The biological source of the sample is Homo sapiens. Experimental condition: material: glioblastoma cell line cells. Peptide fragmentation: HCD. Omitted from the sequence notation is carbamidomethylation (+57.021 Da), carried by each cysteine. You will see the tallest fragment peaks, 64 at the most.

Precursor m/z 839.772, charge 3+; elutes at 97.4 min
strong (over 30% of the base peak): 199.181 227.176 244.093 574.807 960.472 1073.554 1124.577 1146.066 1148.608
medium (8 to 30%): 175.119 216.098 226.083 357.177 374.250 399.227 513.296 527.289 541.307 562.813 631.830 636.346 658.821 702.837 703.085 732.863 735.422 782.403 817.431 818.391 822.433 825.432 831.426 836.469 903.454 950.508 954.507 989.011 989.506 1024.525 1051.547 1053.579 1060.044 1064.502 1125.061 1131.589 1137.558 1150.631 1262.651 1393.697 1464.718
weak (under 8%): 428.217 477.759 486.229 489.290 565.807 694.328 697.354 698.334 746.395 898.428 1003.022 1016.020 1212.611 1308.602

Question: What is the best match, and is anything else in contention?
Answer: LIGDAAK[+43.0058]NQVAMNPTNTVFDAKR
P(correct): 99%

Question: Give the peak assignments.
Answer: 175.119 y1, 199.181 a2, 216.098 TN internal, 227.176 b2, 244.093 GDA internal, 357.177 IGDA internal, 374.250 y3, 399.227 b4, 477.759 b9^2, 527.289 b10^2, 541.307 b6, 562.813 b11^2, 565.807 y10-H2O^2, 574.807 y10^2, 631.830 y11^2, 636.346 y5, 697.354 y12^2, 732.863 y13^2, 735.422 y6, 782.403 y14^2, 836.469 y7, 903.454 y16^2, 950.508 y8, 954.507 b9, 989.011 y17^2, 989.506 y17^2 iso1, 1016.020 y18-NH3^2, 1024.525 y18^2, 1051.547 y9, 1053.579 b10, 1060.044 y19^2, 1131.589 y10-NH3, 1137.558 y21-NH3^2, 1146.066 y21^2, 1148.608 y10, 1262.651 y11, 1393.697 y12, 1464.718 y13

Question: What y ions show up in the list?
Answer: y1, y3, y5, y6, y7, y8, y9, y10, y11, y12, y13, y14, y16, y17, y18, y19 and y21.

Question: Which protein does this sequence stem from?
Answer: Heat shock cognate 71 kDa protein (HSPA8, P11142), residues 50 to 72.

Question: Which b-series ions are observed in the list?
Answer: b2, b4, b6, b9, b10 and b11.

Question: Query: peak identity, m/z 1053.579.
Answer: mz=1053.579; ion=b10; description=the first 10 residues (LIGDAAKNQV), charge 1+